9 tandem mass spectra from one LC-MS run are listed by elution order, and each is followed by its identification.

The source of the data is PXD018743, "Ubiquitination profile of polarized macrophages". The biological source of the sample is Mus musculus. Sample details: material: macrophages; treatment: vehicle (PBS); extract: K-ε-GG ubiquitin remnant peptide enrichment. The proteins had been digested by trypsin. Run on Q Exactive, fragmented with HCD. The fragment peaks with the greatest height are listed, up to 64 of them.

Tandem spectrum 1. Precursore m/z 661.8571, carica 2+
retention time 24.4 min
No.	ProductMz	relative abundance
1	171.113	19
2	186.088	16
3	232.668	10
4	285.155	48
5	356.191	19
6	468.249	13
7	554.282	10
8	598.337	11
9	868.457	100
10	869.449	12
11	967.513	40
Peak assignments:
468.249,y4
868.457,y7
967.513,y8
171.113,b2
285.155,b3
356.191,b4
186.088,internal AN
Possible sequences:
1) VANAVSAK(gg)GTYK, 0.90
Calculated monoisotopic mass: 1321.6990 Da | Mass error: +0.5 ppm | Protein match: Caspase-9 (Casp9, Q8C3Q9) | Measured neutral mass: 1321.700 Da

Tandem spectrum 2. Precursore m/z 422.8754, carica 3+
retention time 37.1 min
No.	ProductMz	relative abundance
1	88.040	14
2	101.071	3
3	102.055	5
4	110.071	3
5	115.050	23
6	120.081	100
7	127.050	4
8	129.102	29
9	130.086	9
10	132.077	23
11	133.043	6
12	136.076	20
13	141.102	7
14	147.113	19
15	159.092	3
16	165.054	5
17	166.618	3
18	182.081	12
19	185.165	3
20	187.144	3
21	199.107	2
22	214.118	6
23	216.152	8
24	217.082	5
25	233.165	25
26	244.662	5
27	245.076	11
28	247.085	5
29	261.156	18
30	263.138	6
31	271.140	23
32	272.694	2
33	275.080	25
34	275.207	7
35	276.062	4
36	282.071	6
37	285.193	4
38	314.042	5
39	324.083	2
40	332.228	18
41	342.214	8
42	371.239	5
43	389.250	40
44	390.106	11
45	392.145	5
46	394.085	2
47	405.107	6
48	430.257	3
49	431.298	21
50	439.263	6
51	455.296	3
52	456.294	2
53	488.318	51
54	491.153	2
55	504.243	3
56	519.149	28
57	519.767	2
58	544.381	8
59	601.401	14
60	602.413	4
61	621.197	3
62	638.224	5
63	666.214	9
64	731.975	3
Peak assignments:
147.113,y1
389.250,y2
488.318,y3
244.662,y3²⁺
601.401,y4
439.263,y6²⁺
275.080,b2
390.106,b3
519.149,b4
666.214,b5
129.102,y1-H2O
130.086,y1-NH3
371.239,y2-H2O
430.257,y6-H2O²⁺
247.085,a2
491.153,a4
638.224,a5
217.082,internal DE-CO
233.165,internal FL-CO
245.076,internal DE
261.156,internal FL
276.062,internal C(cam)D
342.214,internal VK(gg)
392.145,internal DEF
405.107,internal C(cam)DE
455.296,internal LVK(gg)
88.040,D immonium
102.055,E immonium
120.081,F immonium
133.043,C(cam) immonium
Possible sequences:
1) NC(cam)DEFLVK(gg)K, 0.99
Calculated monoisotopic mass: 1265.6074 Da | Mass error: -2.4 ppm | Protein match: Cytoplasmic aconitate hydratase (Aco1, P28271) | Measured neutral mass: 1265.604 Da

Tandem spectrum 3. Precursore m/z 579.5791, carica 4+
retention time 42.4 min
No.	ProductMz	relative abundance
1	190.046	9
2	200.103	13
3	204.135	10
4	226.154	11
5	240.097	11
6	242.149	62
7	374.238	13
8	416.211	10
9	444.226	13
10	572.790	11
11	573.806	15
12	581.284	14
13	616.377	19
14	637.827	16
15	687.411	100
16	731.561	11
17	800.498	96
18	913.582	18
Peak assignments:
374.238,y3
616.377,y4
687.411,y5
800.498,y6
913.582,y7
242.149,b2
573.806,b10²⁺
637.827,b11²⁺
444.226,b8-H2O²⁺
200.103,internal QA
Possible sequences:
1) LQQAAQQHIQQQLLAK(gg)QVK, 0.90
Calculated monoisotopic mass: 2314.2870 Da | Mass error: +0.1 ppm | Protein match: G patch domain-containing protein 8 (Gpatch8, A2A6A1) | Measured neutral mass: 2314.287 Da

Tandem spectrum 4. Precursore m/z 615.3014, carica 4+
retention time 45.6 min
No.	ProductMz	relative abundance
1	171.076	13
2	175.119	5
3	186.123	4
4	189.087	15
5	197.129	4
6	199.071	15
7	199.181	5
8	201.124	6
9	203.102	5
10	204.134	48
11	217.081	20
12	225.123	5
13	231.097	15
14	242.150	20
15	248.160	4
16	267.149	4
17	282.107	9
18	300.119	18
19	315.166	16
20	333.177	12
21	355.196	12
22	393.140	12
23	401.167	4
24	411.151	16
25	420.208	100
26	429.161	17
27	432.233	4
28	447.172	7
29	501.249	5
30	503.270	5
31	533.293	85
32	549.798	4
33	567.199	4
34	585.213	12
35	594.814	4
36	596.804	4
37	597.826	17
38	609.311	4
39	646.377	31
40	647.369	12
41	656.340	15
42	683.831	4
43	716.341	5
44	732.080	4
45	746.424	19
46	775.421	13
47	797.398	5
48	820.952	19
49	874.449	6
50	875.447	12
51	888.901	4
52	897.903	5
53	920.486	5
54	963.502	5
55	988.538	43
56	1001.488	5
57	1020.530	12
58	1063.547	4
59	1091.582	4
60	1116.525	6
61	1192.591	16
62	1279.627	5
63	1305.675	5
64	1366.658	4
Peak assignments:
204.134,y2
333.177,y3
420.208,y4
533.293,y5
267.149,y5²⁺
646.377,y6
775.421,y7
217.081,b2
447.172,b4
1366.658,b12
683.831,b12²⁺
186.123,y2-H2O
315.166,y3-H2O
199.071,b2-H2O
300.119,b3-H2O
429.161,b4-H2O
897.903,b16-H2O²⁺
189.087,a2
201.124,internal VT
203.102,internal TE-CO
231.097,internal TE
401.167,internal ESSP
Possible sequences:
1) ESTESSPGK(gg)HLVTSEELISEGK, 0.90
Calculated monoisotopic mass: 2457.1871 Da | Mass error: -4.3 ppm | Protein match: ADP-sugar pyrophosphatase (Nudt5, Q9JKX6) | Measured neutral mass: 2457.176 Da

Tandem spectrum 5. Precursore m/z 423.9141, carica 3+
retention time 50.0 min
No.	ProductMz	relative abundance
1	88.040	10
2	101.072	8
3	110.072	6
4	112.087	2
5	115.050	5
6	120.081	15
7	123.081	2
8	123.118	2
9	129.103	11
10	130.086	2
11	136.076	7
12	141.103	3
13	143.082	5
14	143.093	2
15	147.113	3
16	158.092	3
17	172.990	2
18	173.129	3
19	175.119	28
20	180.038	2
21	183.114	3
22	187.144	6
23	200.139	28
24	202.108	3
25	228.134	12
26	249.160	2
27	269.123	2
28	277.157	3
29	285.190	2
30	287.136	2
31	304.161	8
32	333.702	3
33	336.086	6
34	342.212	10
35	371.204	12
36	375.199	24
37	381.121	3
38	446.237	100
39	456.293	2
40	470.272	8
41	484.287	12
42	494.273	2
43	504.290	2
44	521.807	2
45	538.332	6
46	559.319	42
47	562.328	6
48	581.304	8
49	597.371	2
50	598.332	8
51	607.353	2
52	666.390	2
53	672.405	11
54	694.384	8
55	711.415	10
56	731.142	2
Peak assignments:
175.119,y1
304.161,y2
375.199,y3
446.237,y4
559.319,y5
672.405,y6
521.807,y8²⁺
228.134,b2
470.272,b3
598.332,b4
711.415,b5
158.092,y1-NH3
287.136,y2-NH3
581.304,b4-NH3
694.384,b5-NH3
200.139,a2
143.082,internal AA
371.204,internal K(gg)Q
484.287,internal LK(gg)Q
597.371,internal LK(gg)QI
101.072,Q immonium
112.087,R-NH3 immonium
Possible sequences:
1) NLK(gg)QILAAER, 0.99
Calculated monoisotopic mass: 1268.7201 Da | Mass error: +0.3 ppm | Protein match: INO80 complex subunit C (Ino80c, Q8BHA0) | Measured neutral mass: 1268.720 Da

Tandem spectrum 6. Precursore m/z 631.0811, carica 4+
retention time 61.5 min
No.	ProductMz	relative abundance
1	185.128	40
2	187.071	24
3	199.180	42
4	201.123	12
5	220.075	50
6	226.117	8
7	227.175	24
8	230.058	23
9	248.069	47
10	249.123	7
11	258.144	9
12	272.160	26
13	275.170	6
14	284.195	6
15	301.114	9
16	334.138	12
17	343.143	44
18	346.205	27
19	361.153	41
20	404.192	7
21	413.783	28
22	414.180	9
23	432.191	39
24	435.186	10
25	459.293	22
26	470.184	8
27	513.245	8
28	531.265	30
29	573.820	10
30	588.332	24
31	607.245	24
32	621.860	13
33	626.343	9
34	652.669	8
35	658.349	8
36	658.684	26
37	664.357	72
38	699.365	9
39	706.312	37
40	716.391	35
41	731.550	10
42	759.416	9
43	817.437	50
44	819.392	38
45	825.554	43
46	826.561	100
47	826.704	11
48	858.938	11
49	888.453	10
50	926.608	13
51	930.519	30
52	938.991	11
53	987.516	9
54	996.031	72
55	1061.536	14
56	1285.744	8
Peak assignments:
275.170,y2
346.205,y3
459.293,y4
588.332,y5
716.391,y6
817.437,y7
930.519,y8
1285.744,y10
996.031,y16²⁺
664.357,y16³⁺
248.069,b2
361.153,b3
432.191,b4
531.265,b5
258.144,y2-NH3
699.365,y6-NH3
938.991,y15-NH3²⁺
987.516,y16-NH3²⁺
230.058,b2-H2O
343.143,b3-H2O
414.180,b4-H2O
513.245,b5-H2O
220.075,a2
404.192,a4
185.128,internal LA
201.123,internal SL
226.117,internal PQ
272.160,internal SLA
284.195,internal LAV
470.184,internal PQDE
607.245,internal PQDEH
706.312,internal PQDEHV
Possible sequences:
1) C(cam)SLAVPQDEHVIK(gg)LTQELAQK, 0.99
Calculated monoisotopic mass: 2520.3006 Da | Mass error: -2.1 ppm | Protein match: C3H1-type domain-containing protein (Zc3h7a, Q3UBH9) | Measured neutral mass: 2520.295 Da

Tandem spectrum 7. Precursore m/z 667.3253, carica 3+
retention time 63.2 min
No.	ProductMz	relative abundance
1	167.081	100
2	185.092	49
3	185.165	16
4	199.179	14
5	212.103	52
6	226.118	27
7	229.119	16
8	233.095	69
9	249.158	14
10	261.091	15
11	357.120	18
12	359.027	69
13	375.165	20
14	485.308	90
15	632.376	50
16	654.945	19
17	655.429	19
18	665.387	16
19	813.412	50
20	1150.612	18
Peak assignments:
485.308,y4
632.376,y5
1150.612,y8
813.412,y12²⁺
261.091,b2
357.120,b3-H2O
233.095,a2
212.103,internal NP
226.118,internal PQ
375.165,internal PNY
Possible sequences:
1) EMNPNYTEFK(gg)FPQIK, 0.90
Calculated monoisotopic mass: 1998.9509 Da | Mass error: +1.6 ppm | Measured neutral mass: 1998.954 Da

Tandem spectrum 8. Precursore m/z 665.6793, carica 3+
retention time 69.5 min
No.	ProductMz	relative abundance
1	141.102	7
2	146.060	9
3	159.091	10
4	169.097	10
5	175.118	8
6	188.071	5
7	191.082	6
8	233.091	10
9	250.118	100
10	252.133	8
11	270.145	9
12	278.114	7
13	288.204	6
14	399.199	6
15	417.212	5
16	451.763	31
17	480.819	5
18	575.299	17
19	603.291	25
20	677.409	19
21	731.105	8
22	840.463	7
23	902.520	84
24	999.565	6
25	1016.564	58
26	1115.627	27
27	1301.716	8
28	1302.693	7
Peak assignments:
175.118,y1
288.204,y2
677.409,y4
902.520,y6
451.763,y6²⁺
1016.564,y7
1115.627,y8
1301.716,y9
278.114,b2
250.118,a2
141.102,internal PA-CO
169.097,internal PA
252.133,internal PAT-H2O
270.145,internal PAT
417.212,internal PATF
603.291,internal PATFW
159.091,W immonium
Possible sequences:
1) NYPATFWVNPQFK(gg)IR, 0.99
Calculated monoisotopic mass: 1994.0163 Da | Mass error: -0.1 ppm | Protein match: Calpain-1 catalytic subunit (Capn1, O35350) | Measured neutral mass: 1994.016 Da

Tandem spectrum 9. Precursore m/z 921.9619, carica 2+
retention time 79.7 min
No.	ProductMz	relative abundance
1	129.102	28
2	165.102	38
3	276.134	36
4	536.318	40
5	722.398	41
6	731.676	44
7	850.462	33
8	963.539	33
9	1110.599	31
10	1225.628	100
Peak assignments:
536.318,y3
722.398,y4
850.462,y5
963.539,y6
1110.599,y7
1225.628,y8
276.134,b2
129.102,y1-H2O
Possible sequences:
1) FQDNLDFIQWFK(gg)K, 0.98
Calculated monoisotopic mass: 1841.9101 Da | Mass error: -0.4 ppm | Protein match: Microtubule-associated protein RP/EB family member 2 (Mapre2, Q8R001) | Measured neutral mass: 1841.909 Da